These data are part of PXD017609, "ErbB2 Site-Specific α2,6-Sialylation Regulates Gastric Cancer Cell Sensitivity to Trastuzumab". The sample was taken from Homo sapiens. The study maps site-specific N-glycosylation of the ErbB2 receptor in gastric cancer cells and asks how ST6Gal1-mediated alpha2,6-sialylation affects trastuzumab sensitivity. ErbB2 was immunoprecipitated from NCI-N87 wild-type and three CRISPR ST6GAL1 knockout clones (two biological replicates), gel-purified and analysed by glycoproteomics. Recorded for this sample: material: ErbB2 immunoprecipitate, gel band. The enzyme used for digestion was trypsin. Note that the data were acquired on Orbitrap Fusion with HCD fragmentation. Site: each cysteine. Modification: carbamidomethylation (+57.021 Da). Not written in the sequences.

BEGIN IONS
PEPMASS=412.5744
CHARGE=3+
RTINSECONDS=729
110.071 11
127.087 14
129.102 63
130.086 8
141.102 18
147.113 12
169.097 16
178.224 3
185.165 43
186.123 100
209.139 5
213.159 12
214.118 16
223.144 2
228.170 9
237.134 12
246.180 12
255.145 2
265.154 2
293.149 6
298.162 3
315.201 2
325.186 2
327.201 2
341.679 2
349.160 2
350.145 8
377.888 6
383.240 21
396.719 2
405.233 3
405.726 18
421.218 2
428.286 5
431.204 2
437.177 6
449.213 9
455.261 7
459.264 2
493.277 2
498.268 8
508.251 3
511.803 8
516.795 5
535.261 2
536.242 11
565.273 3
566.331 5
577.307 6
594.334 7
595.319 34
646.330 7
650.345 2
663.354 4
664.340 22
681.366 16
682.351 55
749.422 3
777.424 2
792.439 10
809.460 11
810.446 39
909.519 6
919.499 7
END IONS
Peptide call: NVLVKSPN(+0.98)HVK
Probability correct: 0.99
Runners-up: none in contention
Modifications: deamidation on N8 | Calculated monoisotopic mass: 1234.7034 Da | Precursor mass error: -1.6 ppm | Bond coverage: 9 of 10 | Neutral mass: 1234.701 Da | Order not fixed by the main ion series: N1-V2
Matched peaks: 110.071 [H immonium], 129.102 [y1-18], 130.086 [y1-17], 147.113 [y1], 185.165 [internal VL-28], 186.123 [a2], 209.139 [internal HV-28], 213.159 [internal VL], 214.118 [b2], 228.170 [y2-18], 237.134 [internal HV], 246.180 [y2], 298.162 [y5^2], 315.201 [internal VKS], 327.201 [b3], 341.679 [y6^2], 350.145 [internal PN(+0.98)H], 383.240 [y3], 396.719 [y7-18^2], 405.726 [y7^2], 428.286 [internal LVKS], 437.177 [internal SPN(+0.98)H], 449.213 [internal PN(+0.98)HV], 455.261 [y8^2], 498.268 [y4], 511.803 [y9^2], 595.319 [y5], 664.340 [y6-18], 682.351 [y6], 792.439 [y7-18], 810.446 [y7], 909.519 [y8]